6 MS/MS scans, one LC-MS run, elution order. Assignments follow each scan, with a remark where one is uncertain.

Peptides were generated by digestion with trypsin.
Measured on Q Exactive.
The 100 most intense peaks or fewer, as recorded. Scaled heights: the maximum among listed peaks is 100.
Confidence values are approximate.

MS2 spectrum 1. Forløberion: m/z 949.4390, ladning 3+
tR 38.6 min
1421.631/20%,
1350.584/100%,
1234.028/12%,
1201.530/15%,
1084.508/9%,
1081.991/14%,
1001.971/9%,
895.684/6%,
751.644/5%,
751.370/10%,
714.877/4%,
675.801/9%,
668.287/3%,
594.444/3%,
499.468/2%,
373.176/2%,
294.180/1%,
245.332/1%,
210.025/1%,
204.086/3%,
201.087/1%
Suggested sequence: AEINQQC(cam)PNELKAPGGC(cam)NNPC(cam)TVFK (90%)
Error: +0.2 ppm; Precursor neutral mass: 2845.295 Da; Order not shown by the fragments: A1-E2, I3-Q6, P8-K12, P14-N19, P20-V23, F24-K25
Ions assigned:
b2 201.087
y2 294.180
y12++ 675.801
y6 751.370
y18++ 1001.971
y19++ 1081.991
y21-NH3++ 1201.530
y12 1350.584
y13 1421.631

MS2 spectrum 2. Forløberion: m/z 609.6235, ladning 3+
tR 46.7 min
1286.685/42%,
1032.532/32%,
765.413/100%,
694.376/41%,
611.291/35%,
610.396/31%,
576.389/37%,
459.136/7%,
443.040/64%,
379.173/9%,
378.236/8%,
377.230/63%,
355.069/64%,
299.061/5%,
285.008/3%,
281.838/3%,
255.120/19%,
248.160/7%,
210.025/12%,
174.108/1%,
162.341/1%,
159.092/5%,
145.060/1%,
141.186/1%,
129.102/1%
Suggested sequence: GSWDTSATGAQAALFDTK (60%)
Precursor neutral mass: 1825.849 Da
Ions assigned:
y1-H2O 129.102
b2 145.060
imm. W 159.092
y2 248.160
y6 694.376
y7 765.413

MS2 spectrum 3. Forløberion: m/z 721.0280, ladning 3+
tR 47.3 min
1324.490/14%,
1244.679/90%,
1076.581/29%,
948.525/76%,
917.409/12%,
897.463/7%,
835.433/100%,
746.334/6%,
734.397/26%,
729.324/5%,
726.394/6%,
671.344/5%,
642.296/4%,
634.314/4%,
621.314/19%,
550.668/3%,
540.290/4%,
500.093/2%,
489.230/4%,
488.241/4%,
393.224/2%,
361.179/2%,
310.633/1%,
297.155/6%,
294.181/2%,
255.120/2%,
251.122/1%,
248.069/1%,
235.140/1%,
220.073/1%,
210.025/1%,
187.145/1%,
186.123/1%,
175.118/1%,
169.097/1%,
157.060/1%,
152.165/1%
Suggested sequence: C(cam)SPPVTSSTPAQLTLNNFAR (90%)
Error: -0.5 ppm; Precursor neutral mass: 2160.062 Da; Order not shown by the fragments: C1-S2, P3-T6, S8-T9, P10-A11, F18-A19
Ions assigned:
int(PA) 169.097
y1 175.118
a2 220.073
b2 248.069
int(PPV) 294.181
int(PAQ) 297.155
y3 393.224
y5 621.314
b6 642.296
b7 729.324
y6 734.397
y7 835.433
b9 917.409
y8 948.525
y9 1076.581
y11 1244.679

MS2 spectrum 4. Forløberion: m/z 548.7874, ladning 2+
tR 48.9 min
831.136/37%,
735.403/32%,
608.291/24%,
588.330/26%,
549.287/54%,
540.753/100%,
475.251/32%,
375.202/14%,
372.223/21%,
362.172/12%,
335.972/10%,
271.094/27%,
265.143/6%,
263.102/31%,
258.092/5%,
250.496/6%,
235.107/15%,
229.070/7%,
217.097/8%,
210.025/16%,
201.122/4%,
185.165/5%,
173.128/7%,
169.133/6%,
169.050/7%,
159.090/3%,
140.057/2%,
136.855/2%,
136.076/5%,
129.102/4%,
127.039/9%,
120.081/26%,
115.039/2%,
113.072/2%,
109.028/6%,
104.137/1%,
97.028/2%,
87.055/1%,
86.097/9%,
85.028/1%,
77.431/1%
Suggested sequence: FDVFLNVDK (98%)
Error: +0.2 ppm; Precursor neutral mass: 1095.560 Da; Order not shown by the fragments: F1-D2, N6-K9
Ions assigned:
imm. L/I 86.097
imm. N 87.055
imm. F 120.081
y1-H2O 129.102
a2 235.107
b2 263.102
b3 362.172
int(FLN) 375.202
y4 475.251
y5 588.330
y6 735.403

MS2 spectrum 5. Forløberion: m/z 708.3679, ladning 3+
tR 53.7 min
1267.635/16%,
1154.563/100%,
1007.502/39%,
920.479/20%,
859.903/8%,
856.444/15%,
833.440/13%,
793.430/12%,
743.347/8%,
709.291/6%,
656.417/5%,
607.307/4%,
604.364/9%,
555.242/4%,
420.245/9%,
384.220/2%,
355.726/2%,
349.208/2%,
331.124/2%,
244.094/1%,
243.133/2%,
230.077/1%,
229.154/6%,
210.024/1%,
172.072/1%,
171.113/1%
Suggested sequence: GLLESDQILFSSNDAIATTK (90%)
Error: +1.2 ppm; Precursor neutral mass: 2122.082 Da; Order not shown by the fragments: G1-L2, L3-Q7, N13-D14, A15-I16, T18-K20
Ions assigned:
b2 171.113
int(ND) 230.077
int(LE) 243.133
int(DQ) 244.094
int(SDQ) 331.124
y3 349.208
y4 420.245
y6 604.364
b7 743.347
y8 833.440
b8 856.444
y9 920.479
y10 1007.502
y11 1154.563
y12 1267.635

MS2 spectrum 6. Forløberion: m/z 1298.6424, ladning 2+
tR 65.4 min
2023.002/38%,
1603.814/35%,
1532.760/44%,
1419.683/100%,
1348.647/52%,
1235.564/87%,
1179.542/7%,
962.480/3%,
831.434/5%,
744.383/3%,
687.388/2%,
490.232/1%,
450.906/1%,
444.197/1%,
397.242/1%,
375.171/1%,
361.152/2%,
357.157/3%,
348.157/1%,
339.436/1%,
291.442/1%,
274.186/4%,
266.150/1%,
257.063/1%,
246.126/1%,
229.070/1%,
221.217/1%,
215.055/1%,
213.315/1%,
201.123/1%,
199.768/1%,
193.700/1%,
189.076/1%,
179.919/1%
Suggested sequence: LTC(cam)ISPYSAAIALGSEMSGGIQDVR (90%)
Error: +1.1 ppm; Precursor neutral mass: 2595.270 Da; Order not shown by the fragments: L1-C3, I4-A9, G14-E16, G20-D23, V24-R25
Ions assigned:
int(IS) 201.123
y2 274.186
int(SPY) 348.157
b3-H2O 357.157
int(C(cam)IS) 361.152
b3 375.171
int(PYSAA) 490.232
y6 687.388
y7 744.383
y8 831.434
y9 962.480
y12 1235.564
y13 1348.647
y14 1419.683
y15 1532.760
y16 1603.814